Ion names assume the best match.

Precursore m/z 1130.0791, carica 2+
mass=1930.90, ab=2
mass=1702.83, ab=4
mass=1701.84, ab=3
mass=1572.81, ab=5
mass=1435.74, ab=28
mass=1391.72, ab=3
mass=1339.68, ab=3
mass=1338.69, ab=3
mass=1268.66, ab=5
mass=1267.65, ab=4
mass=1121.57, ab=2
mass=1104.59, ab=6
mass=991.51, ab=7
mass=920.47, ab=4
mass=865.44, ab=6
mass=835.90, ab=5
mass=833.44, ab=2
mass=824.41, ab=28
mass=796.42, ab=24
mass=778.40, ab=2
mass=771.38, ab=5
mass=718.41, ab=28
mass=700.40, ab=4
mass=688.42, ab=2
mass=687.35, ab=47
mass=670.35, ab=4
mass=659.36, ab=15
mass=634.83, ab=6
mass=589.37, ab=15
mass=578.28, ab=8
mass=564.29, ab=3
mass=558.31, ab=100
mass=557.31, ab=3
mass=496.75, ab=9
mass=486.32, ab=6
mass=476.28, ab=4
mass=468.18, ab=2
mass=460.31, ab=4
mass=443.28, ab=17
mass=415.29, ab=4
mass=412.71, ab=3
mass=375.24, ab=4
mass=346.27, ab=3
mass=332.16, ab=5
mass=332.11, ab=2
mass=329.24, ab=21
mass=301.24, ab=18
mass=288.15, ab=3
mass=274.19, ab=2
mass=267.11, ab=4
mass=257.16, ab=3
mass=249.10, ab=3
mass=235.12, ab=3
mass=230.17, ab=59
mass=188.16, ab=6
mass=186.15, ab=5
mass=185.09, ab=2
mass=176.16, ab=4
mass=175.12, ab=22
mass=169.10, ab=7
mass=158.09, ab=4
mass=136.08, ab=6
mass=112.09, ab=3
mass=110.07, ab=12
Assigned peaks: 175.12 = y1 | 274.19 = y2 | 375.24 = y3 | 476.28 = y4 | 589.37 = y5 | 718.41 = y6 | 833.44 = y7 | 920.47 = y8 | 991.51 = y9 | 1104.59 = y10 | 1267.65 = y11 | 1338.69 = y12 | 1435.74 = y13 | 1572.81 = y14 | 1701.84 = y15 | 1930.90 = y17 | 329.24 = b1 | 443.28 = b2 | 558.31 = b3 | 687.35 = b4 | 824.41 = b5 | 1268.66 = b9 | 634.83 = b9^2 | 1339.68 = b10 | 670.35 = b10^2 | 771.38 = b12^2 | 835.90 = b13^2 | 158.09 = y1-NH3 | 257.16 = y2-NH3 | 700.40 = y6-H2O | 301.24 = a1 | 415.29 = a2 | 659.36 = a4 | 796.42 = a5 | 1121.57 = precursor-NH3^2 | 169.10 = int. PA | 235.12 = int. HP | 249.10 = int. EH-H2O | 267.11 = int. EH | 332.11 = int. SDE | 332.16 = int. PAY | 110.07 = immonium H | 112.09 = immonium R-NH3 | 136.08 = immonium Y | 230.17 = whole tag | 1702.83 = y15 13C
Best candidate: (tmt)-VNDEHPAYLASDEITTVR
Posterior probability: 0.99
Mods: a TMT 6/10/11-plex tag on the N-terminus
Chemical formula: C95[13C]4H156N25[15N]O34
Precursor mass error: +2.4 ppm
Explained intensity: 88%
Backbone bonds with an ion: 17 of 17
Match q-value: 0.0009

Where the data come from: The analysed material came from Mus musculus. Sample details: strain: C57BL/6 background; material: tibialis anterior muscle; health: mixed: healthy and Duchenne muscular dystrophy models; multiplexed genotypes: wild type, mdx, mdx52 (3 mice each); fraction: IEF fraction 32. The peptides result from digestion with trypsin. Spectra were acquired by HCD fragmentation; the instrument was Q Exactive.